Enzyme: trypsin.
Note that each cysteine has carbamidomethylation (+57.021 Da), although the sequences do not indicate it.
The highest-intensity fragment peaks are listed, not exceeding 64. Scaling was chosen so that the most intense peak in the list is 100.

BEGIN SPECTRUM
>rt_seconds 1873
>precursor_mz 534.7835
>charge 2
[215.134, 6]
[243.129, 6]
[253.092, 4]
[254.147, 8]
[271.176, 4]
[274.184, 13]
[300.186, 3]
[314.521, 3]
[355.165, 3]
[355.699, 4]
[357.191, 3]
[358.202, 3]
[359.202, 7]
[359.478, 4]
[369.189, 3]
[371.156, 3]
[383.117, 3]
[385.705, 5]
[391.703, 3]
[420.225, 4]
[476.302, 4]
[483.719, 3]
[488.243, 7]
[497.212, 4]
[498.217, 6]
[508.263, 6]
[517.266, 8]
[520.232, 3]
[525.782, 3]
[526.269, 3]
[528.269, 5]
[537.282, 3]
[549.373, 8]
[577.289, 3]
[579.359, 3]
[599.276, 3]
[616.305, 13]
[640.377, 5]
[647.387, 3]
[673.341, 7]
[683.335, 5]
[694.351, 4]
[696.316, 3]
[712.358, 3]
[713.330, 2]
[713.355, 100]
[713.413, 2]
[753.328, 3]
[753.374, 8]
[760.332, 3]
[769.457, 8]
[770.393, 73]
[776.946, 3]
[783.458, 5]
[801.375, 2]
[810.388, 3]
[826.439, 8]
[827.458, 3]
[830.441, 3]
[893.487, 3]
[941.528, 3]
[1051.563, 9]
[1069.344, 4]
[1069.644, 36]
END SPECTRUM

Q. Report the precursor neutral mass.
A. First m/z − 1.00728, then × 2: 1067.552 Da.

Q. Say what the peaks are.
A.
243.129,b2
359.202,y3
488.243,y4
525.782,precursor-18(2+)
526.269,precursor-17(2+)
599.276,y5-17
616.305,y5
713.355,y6
826.439,y7

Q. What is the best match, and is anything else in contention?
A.
1. ELIPQESPR: very strong, 99%

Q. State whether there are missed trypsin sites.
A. The peptide contains none.